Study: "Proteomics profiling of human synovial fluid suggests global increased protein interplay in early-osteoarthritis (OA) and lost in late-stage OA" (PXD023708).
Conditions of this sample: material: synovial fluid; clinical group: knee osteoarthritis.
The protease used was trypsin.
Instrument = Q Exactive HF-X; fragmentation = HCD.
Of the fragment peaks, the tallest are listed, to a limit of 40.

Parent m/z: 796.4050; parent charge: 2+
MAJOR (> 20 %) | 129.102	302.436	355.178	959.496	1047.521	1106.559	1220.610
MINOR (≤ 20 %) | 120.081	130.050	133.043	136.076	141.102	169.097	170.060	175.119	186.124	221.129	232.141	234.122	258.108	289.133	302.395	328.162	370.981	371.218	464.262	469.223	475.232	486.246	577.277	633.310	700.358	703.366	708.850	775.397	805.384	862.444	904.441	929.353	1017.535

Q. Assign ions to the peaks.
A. 120.081 [immonium F]; 175.119 [y1]; 258.108 [internal DAA]; 355.178 [b2-NH3]; 464.262 [y4]; 469.223 [b3-NH3]; 486.246 [b3]; 633.310 [b4]; 703.366 [y12²⁺]; 862.444 [y8]; 959.496 [y9]; 1106.559 [y10]; 1220.610 [y11]

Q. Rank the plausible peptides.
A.
1) WK[Carbamidomethyl]NFPSPVDAAFR - very likely

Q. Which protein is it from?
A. Hemopexin (HPX, P02790), residues 90 to 102.